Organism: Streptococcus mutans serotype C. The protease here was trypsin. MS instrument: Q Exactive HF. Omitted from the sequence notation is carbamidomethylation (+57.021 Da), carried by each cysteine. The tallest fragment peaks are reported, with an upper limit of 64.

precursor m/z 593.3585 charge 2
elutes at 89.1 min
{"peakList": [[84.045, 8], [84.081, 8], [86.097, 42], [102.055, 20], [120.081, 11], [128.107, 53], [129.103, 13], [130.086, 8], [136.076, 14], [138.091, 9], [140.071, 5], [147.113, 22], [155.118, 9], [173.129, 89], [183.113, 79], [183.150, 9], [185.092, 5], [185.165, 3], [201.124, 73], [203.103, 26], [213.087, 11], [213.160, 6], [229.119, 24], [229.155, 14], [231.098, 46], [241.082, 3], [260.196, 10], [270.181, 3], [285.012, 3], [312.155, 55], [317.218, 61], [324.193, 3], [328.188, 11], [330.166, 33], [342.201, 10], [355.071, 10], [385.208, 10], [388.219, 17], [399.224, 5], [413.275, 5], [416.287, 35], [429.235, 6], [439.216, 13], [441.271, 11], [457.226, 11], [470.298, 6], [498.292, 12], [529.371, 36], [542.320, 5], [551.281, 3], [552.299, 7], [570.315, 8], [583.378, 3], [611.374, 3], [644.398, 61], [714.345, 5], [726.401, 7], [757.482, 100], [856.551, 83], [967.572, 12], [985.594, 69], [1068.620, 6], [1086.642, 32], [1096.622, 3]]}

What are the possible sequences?
VTEVLDLVGLK (confident)

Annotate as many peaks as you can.
y(7) = 757.482 | a(2) = 173.129 | y(8) = 856.551 | b(2)-H2O = 183.113 | b(2) = 201.124 | y(9) = 985.594 | y(3) = 317.218 | y(6) = 644.398 | b(3)-H2O = 312.155 | internal TE = 231.098 | Imm-L/I = 86.097 | y(5) = 529.371 | y(4) = 416.287 | b(3) = 330.166 | y(10) = 1086.642 | internal TE-CO = 203.103 | internal EV = 229.119 | y(1) = 147.113 | Imm-E = 102.055 | y(1)-H2O = 129.103 | internal TE-H2O = 213.087 | internal VLD = 328.188 | internal VLDL = 441.271 | internal DLVG = 385.208 | internal EVL = 342.201 | y(2) = 260.196 | Imm-E-H2O = 84.045 | y(1)-NH3 = 130.086 | Imm-K-NH3 = 84.081 | b(4) = 429.235 | internal VL = 213.160 | y(10)-H2O = 1068.620 | b(5) = 542.320 | internal VL-CO = 185.165 | internal EVL-H2O = 324.193 | internal LVG = 270.181